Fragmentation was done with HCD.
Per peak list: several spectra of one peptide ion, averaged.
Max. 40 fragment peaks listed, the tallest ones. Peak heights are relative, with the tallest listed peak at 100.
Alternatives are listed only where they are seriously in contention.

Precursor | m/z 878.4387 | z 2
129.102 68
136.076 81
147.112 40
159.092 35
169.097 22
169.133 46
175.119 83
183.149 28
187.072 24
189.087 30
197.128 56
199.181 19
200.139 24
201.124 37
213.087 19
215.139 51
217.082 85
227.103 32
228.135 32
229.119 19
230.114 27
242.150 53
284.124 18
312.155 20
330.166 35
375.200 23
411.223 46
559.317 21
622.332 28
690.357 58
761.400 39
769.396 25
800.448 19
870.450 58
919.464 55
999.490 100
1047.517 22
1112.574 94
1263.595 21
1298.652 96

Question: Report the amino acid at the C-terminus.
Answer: It is arginine (R).

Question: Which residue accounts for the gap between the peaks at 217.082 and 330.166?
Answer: Spacing 113.084 -> leucine or isoleucine (L/I), residue mass 113.084.

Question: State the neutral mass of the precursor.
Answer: It comes to 1754.863 Da, via (m/z − 1.00728) × 2.

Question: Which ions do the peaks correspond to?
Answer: [(175.12, "y1"), (622.33, "y5"), (769.40, "y6"), (870.45, "y7"), (999.49, "y8"), (1112.57, "y9"), (1298.65, "y10"), (217.08, "b2"), (330.17, "b3"), (761.40, "y12-H2O^2"), (312.16, "b3-H2O"), (189.09, "a2"), (242.15, "internal LQ"), (136.08, "Y immonium"), (159.09, "W immonium")]

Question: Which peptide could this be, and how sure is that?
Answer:
1. SELQWLETFYNVAR	secure

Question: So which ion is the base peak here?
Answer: m/z 999.490: y8, the last 8 residues (ETFYNVAR), charge 1+.

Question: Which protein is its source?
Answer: Biotin sulfoxide reductase (bisC, P20099), residues 531 to 544.